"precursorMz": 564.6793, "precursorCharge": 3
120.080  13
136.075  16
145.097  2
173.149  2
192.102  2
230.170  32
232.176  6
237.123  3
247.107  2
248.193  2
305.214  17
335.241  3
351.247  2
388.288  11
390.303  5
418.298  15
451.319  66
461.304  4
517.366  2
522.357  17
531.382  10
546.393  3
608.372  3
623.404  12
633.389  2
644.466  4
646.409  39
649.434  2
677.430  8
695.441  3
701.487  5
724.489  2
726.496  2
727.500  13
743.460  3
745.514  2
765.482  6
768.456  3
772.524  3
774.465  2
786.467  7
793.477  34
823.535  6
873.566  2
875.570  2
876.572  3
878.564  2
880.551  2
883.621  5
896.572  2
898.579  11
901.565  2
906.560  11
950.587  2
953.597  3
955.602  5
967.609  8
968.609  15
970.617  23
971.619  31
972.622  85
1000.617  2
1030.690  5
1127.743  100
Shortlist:
* (tmtpro)-IIDFIYTAK(tmtpro) | high, 99%
Calculated monoisotopic mass: 1691.0155 Da | Explained intensity: 38% | Measured neutral mass: 1691.016 Da
Ions assigned:
120.080  13 = imm F
136.075  16 = imm Y
145.097  2 = n/a
173.149  2 = n/a
192.102  2 = n/a
230.170  32 = n/a
232.176  6 = n/a
237.123  3 = n/a
247.107  2 = n/a
248.193  2 = n/a
305.214  17 = intact tag
335.241  3 = n/a
351.247  2 = n/a
388.288  11 = n/a
390.303  5 = a1
418.298  15 = b1
451.319  66 = y1
461.304  4 = n/a
517.366  2 = n/a
522.357  17 = y2
531.382  10 = b2
546.393  3 = n/a
608.372  3 = n/a
623.404  12 = y3
633.389  2 = n/a
644.466  4 = n/a
646.409  39 = b3
649.434  2 = n/a
677.430  8 = n/a
695.441  3 = n/a
701.487  5 = n/a
724.489  2 = n/a
726.496  2 = n/a
727.500  13 = n/a
743.460  3 = n/a
745.514  2 = n/a
765.482  6 = a4
768.456  3 = y4-H2O
772.524  3 = n/a
774.465  2 = n/a
786.467  7 = y4
793.477  34 = b4
823.535  6 = n/a
873.566  2 = n/a
875.570  2 = n/a
876.572  3 = n/a
878.564  2 = a5
880.551  2 = n/a
883.621  5 = n/a
896.572  2 = n/a
898.579  11 = n/a
901.565  2 = n/a
906.560  11 = b5
950.587  2 = n/a
953.597  3 = n/a
955.602  5 = n/a
967.609  8 = n/a
968.609  15 = n/a
970.617  23 = n/a
971.619  31 = n/a
972.622  85 = n/a
1000.617  2 = n/a
1030.690  5 = n/a
1127.743  100 = n/a

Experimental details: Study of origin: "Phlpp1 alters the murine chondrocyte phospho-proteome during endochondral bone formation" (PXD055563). The biological material was derived from Mus musculus. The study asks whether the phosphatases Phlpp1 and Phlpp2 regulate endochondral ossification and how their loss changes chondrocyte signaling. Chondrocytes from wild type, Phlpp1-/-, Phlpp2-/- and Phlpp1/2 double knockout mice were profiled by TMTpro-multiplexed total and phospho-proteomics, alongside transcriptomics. Sample details: material: chondrocytes; extract: total protein (unenriched); fraction: 10. The digesting enzyme was trypsin. Which instrument? Orbitrap Fusion Lumos.